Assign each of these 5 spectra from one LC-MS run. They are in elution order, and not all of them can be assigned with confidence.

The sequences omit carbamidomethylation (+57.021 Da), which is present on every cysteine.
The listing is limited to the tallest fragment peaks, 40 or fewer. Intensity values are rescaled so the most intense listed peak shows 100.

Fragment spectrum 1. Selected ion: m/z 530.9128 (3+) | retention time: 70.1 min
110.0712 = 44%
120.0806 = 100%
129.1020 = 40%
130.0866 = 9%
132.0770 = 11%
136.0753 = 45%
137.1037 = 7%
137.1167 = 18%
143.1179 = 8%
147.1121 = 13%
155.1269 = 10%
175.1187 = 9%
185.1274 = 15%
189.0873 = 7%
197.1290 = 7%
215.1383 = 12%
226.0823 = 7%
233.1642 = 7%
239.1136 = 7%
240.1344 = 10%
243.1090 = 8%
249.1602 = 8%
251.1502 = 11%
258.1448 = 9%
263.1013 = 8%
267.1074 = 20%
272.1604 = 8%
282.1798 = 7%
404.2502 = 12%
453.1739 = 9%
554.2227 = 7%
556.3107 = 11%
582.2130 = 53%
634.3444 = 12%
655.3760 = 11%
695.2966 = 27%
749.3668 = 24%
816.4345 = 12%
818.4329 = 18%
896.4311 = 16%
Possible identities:
- HQ(+0.98)EGEIFDTEKEK [confident]
Elemental formula: C68H103N17O27
Mass error: -2.7 ppm
Matched intensity: 60%
Bonds covered: 8 of 12
Assigned peaks: 147.11 y1 | 404.25 y3 | 634.34 y5 | 749.37 y6 | 896.43 y7 | 267.11 b2 | 453.17 b4 | 582.21 b5 | 695.30 b6 | 129.10 y1-H2O | 130.09 y1-NH3 | 258.14 y2-H2O | 239.11 a2 | 263.10 int(FD) | 110.07 immonium H | 120.08 immonium F

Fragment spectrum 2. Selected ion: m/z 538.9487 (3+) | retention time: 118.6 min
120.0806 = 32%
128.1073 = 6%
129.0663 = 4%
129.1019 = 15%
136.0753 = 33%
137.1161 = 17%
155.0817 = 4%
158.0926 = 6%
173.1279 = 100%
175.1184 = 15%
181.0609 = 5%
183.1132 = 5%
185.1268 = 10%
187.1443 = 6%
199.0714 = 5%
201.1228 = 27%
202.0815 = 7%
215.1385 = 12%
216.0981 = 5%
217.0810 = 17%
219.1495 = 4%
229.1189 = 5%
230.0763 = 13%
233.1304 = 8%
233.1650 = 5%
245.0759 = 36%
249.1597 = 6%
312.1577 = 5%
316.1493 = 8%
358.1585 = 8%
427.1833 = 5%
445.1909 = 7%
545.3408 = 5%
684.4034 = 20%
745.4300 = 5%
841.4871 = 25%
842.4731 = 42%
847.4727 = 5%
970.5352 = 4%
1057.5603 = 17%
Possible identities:
- SLDEISQPAQ(+0.98)ELKR [fairly confident]
- SLDEISQ(+0.98)PAQELKR [doubtful]
Elemental formula: C68H115N19O26
Mass error: -1.1 ppm
Matched intensity: 55%
Bonds covered: 8 of 13
Assigned peaks (first sequence): 175.12 y1 | 545.34 y4 | 842.47 y7 | 970.54 y8 | 1057.56 y9 | 201.12 b2 | 316.15 b3 | 445.19 b4 | 158.09 y1-NH3 | 183.11 b2-H2O | 427.18 b4-H2O | 173.13 a2 | 216.10 int(SQ) | 217.08 int(DE-CO) | 229.12 int(LD) | 245.08 int(DE) | 358.16 int(LDE)

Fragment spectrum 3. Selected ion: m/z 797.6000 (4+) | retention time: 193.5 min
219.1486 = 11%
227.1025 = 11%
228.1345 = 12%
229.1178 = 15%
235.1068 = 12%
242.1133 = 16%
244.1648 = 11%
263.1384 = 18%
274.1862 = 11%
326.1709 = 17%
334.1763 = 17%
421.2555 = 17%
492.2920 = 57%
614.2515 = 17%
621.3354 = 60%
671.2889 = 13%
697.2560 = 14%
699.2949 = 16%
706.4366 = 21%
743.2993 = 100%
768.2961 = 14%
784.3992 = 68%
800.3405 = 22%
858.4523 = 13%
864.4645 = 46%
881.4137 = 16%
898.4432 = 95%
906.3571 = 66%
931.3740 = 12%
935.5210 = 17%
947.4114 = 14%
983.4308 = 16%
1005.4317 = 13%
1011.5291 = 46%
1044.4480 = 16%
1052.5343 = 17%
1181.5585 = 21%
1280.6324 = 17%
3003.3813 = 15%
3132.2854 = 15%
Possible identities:
- (+42.01)-MTEEEVEM(+15.99)LVAGHEDSNGCINYEAFVR [leaning]
- (+42.01)-M(+15.99)TEEEVEMLVAGHEDSNGCINYEAFVR [doubtful]
Assigned peaks (first sequence): 274.19 y2 | 421.26 y3 | 492.29 y4 | 621.34 y5 | 784.40 y6 | 898.44 y7 | 1011.53 y8 | 1005.43 y26+++ | 881.41 y7-NH3 | 743.30 b6-H2O | 228.13 int(IN) | 229.12 int(EV)

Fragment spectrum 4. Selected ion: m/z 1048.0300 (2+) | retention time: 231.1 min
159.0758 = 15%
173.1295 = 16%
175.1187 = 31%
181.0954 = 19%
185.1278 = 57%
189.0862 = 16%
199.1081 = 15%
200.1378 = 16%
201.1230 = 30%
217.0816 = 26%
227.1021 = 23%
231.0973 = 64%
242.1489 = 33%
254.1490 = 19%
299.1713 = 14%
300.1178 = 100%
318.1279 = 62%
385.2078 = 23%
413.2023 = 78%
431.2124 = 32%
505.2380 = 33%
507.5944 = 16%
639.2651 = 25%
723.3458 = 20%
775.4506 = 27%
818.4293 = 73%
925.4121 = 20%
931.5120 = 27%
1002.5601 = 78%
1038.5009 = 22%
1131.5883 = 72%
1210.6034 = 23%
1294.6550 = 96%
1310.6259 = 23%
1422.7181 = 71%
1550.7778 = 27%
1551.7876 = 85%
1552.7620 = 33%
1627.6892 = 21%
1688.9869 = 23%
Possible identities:
- TESLIQQYEAISLLNSER at M+1 [leaning]
- TESLIQ(+0.98)QYEAISLLNSER [doubtful]
Assigned peaks (first sequence): 175.12 y1 | 505.24 y4 | 818.43 y7 | 931.51 y8 | 1002.56 y9 | 1131.59 y10 | 1294.66 y11 | 1422.72 y12 | 1550.78 y13 | 231.10 b2 | 318.13 b3 | 431.21 b4 | 300.12 b3-H2O | 413.20 b4-H2O | 173.13 int(SL-CO) | 185.13 int(AI) | 189.09 int(ES-CO) | 201.12 int(SL) | 217.08 int(ES) | 242.15 int(IQ) | 1551.79 y13 isotope

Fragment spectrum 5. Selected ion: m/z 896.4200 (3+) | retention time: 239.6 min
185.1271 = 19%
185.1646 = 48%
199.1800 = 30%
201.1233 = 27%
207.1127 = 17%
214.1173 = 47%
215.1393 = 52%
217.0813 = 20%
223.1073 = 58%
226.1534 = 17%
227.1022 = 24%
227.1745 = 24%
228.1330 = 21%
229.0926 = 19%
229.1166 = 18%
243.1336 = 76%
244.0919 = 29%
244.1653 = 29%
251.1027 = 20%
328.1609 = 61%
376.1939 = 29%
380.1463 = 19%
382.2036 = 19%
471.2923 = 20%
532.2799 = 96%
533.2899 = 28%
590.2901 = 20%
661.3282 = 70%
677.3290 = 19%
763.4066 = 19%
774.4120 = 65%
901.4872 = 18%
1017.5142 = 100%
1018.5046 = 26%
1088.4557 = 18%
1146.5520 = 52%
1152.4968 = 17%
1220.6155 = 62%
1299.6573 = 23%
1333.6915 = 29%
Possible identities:
- EHEVLSLCSEQDIEGWLEGVNSR at M+1 [fairly confident]
Elemental formula: C113H176N32O42S
Matched intensity: 32%
Bonds covered: 6 of 22
Assigned peaks: 376.19 y3 | 532.28 y5 | 661.33 y6 | 774.41 y7 | 1017.51 y9 | 1146.55 y10 | 590.29 b5-H2O | 677.33 b6-H2O

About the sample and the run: Sample from Homo sapiens. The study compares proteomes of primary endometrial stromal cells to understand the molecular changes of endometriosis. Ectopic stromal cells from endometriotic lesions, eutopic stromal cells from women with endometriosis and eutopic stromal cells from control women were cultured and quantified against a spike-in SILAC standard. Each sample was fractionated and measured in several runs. Experimental condition: material: eutopic endometrial stromal cells; clinical group: control (no endometriosis); method: SILAC spike-in standard, Q Exactive LC-MS/MS. The protease here was trypsin. MS/MS fragmentation: HCD.